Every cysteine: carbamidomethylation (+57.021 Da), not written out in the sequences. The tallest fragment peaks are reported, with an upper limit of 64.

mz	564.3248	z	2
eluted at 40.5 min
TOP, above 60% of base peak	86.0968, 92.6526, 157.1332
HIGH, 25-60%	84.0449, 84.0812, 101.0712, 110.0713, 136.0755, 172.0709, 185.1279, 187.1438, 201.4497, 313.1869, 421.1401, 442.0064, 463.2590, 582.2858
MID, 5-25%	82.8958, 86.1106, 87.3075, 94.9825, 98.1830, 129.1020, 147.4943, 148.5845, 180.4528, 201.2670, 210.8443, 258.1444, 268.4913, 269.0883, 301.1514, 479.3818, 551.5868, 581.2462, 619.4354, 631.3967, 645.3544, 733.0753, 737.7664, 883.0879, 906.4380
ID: AIQAVAEGLQK
Probability correct: 0.90
Mods: none | Explained intensity: 38% | Backbone bonds with an ion: 3 of 10 | From protein: RAC-alpha serine/threonine-protein kinase (AKT1, A0A671XJ74)
Marked peaks: 645.3544 y6; 185.1279 b2; 313.1869 b3; 129.1020 y1-H2O; 258.1444 y2-NH3; 463.2590 y9-H2O 2+; 157.1332 a2; 84.0449 imm. E-H2O; 84.0812 imm. K-NH3; 86.0968 imm. L/I; 101.0712 imm. Q

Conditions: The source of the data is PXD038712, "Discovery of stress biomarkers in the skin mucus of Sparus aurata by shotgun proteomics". The sample analysed here came from Sparus aurata. Sample conditions: material: skin mucus; treatment: hypoxia. Digested with trypsin. Run on Q Exactive.